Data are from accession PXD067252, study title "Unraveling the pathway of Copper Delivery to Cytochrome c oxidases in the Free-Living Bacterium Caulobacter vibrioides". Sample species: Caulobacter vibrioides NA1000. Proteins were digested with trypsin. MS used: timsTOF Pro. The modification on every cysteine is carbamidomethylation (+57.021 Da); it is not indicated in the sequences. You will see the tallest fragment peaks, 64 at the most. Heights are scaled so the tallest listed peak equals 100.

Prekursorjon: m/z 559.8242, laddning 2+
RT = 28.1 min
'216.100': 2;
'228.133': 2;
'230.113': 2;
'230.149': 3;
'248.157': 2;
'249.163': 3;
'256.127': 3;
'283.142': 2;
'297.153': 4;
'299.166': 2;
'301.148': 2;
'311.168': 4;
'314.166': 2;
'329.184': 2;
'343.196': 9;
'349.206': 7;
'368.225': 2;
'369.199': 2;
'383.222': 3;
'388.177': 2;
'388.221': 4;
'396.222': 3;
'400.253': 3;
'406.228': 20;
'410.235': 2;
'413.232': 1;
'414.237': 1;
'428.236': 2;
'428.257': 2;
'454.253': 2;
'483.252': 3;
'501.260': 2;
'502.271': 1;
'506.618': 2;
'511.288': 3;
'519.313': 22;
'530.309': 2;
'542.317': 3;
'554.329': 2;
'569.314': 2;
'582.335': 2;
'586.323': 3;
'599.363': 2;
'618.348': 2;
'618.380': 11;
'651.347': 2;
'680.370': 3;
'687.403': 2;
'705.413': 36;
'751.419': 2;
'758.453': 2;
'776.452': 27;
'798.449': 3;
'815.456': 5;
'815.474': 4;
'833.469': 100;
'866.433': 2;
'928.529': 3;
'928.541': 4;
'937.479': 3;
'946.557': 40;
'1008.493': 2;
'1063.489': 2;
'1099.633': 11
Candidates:
1. ATIGASVIGTTK | 99%
Modified residues: none | Theoretical neutral mass: 1117.6343 Da | Source protein: TonB-dependent receptor SucA (CCNA_01194, A0A0H3C7C3) | Location: 728-739 | Organism: Caulobacter vibrioides | Neutral mass: 1117.634 Da | Order not shown by the fragments: A1-T2, T11-K12
Fragment annotation: 248.157: y2, 349.206: y3, 406.228: y4, 519.313: y5, 618.380: y6, 705.413: y7, 776.452: y8, 833.469: y9, 946.557: y10, 343.196: b4, 414.237: b5, 501.260: b6, 230.149: y2-H2O, 388.221: y4-H2O, 687.403: y7-H2O, 815.456: y9-H2O, 928.541: y10-H2O, 396.222: b5-H2O, 483.252: b6-H2O